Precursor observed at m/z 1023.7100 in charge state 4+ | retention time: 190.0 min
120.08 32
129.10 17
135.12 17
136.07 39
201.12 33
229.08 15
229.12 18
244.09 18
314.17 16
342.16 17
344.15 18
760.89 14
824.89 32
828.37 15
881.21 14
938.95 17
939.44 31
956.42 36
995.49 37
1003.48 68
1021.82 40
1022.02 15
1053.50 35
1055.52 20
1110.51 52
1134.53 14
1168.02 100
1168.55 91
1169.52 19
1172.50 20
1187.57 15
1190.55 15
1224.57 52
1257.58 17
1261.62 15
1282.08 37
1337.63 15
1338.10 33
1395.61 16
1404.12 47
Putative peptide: [Carbamyl]-ADIDNKEQSELDQDLDDVEEVEEEETGEETKLKAR
Probability correct: 0.60
Neutral mass: 4090.811 Da
Annotated peaks: 824.89 y14^2, 938.95 y16^2, 939.44 y16^2 iso1, 1003.48 y17^2, 1110.51 y19^2, 1168.02 y20^2, 1224.57 y21^2, 1282.08 y22^2

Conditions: Sample from Homo sapiens. Cleaved with trypsin. MS/MS fragmentation: HCD.